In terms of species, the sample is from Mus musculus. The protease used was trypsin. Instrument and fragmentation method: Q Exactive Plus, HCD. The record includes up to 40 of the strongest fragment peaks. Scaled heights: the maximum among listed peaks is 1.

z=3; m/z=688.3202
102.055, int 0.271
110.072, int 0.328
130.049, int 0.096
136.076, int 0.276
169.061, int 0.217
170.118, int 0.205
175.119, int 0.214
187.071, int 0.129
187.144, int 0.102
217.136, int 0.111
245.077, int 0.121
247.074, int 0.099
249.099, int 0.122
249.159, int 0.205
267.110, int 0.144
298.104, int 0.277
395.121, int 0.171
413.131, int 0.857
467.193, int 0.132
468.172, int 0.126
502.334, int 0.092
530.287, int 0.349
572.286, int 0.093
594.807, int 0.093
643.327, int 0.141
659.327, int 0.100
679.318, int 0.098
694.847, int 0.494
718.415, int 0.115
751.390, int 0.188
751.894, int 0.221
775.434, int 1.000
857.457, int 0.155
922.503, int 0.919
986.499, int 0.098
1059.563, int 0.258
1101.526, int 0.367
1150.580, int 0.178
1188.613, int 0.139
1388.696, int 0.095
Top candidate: EGEDMIAEEHFGSEK(+86.04)IR
Probability correct: 85%
Alternative assignments: none found
Backbone bonds with an ion: 11 of 16
Protein match: Spectrin beta chain, non-erythrocytic 1 (Sptbn1, Q62261)
Taxon: Mus musculus
Observed mass: 2061.939 Da
Residues whose order the peaks leave open: E1-G2, E3-M5, S13-E14, K15-I16
Assignments: a1 = 102.06; immonium H = 110.07; b2-H2O = 169.06; y1 = 175.12; b2 = 187.07; internal ED = 245.08; internal DM = 247.07; internal EH-H2O = 249.10; internal EH = 267.11; b3-H2O = 298.10; b4-H2O = 413.13; internal AEEH = 467.19; y3 = 502.33; y8^2+ = 530.29; y9^2+ = 594.81; y10^2+ = 659.33; y11^2+ = 694.85; y5 = 718.42; y12^2+ = 751.39; y12^2+ isotope = 751.89; y6 = 775.43; y7 = 922.50; y8 = 1059.56; y9 = 1188.61; y11 = 1388.70